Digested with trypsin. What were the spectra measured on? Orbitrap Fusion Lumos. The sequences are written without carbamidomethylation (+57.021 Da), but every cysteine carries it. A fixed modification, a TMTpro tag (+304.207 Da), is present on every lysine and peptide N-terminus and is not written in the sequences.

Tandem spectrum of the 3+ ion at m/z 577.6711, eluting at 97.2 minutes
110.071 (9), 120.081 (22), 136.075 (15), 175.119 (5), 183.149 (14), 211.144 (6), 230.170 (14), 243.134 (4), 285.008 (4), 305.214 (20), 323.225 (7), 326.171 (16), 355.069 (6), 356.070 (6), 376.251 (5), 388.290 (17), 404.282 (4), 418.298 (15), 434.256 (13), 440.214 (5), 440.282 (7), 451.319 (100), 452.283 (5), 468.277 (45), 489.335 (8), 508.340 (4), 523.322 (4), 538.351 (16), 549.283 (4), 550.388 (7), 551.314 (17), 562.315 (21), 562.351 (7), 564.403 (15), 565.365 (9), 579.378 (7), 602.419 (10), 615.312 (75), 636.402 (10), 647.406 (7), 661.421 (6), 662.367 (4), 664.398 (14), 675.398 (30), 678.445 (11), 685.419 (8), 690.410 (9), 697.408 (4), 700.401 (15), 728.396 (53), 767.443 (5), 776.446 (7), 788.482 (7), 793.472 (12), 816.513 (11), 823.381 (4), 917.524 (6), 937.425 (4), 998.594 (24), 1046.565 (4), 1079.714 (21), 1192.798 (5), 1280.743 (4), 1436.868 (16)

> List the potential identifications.
YM[+15.9949]LPLDNLK (prob. 99%)

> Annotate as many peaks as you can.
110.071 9 unknown
120.081 22 unknown
136.075 15 imm. Y
175.119 5 unknown
183.149 14 internal LP-CO
211.144 6 internal LP
230.170 14 unknown
243.134 4 unknown
285.008 4 unknown
305.214 20 intact tag
323.225 7 unknown
326.171 16 internal PLD
355.069 6 unknown
356.070 6 unknown
376.251 5 unknown
388.290 17 unknown
404.282 4 unknown
418.298 15 unknown
434.256 13 unknown
440.214 5 internal PLDN
440.282 7 a1
451.319 100 y1
452.283 5 unknown
468.277 45 b1
489.335 8 unknown
508.340 4 unknown
523.322 4 unknown
538.351 16 unknown
549.283 4 unknown
550.388 7 unknown
551.314 17 b2-CH4SO
562.315 21 unknown
562.351 7 unknown
564.403 15 y2
565.365 9 unknown
579.378 7 unknown
602.419 10 unknown
615.312 75 b2
636.402 10 unknown
647.406 7 unknown
661.421 6 y3-NH3
662.367 4 unknown
664.398 14 b3-CH4SO
675.398 30 unknown
678.445 11 y3
685.419 8 unknown
690.410 9 unknown
697.408 4 unknown
700.401 15 a3
728.396 53 b3
767.443 5 unknown
776.446 7 y4-NH3
788.482 7 unknown
793.472 12 y4
816.513 11 unknown
823.381 4 unknown
917.524 6 unknown
937.425 4 unknown
998.594 24 unknown
1046.565 4 unknown
1079.714 21 unknown
1192.798 5 unknown
1280.743 4 unknown
1436.868 16 unknown

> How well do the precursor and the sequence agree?
From the calculated m/z, 577.6717, an error of -1.1 ppm follows.

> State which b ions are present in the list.
b1, b2 and b3.

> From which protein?
Dynamin-2 (Dnm2, P39054), residues 563 to 571; it is shared, with other genes numbering 1.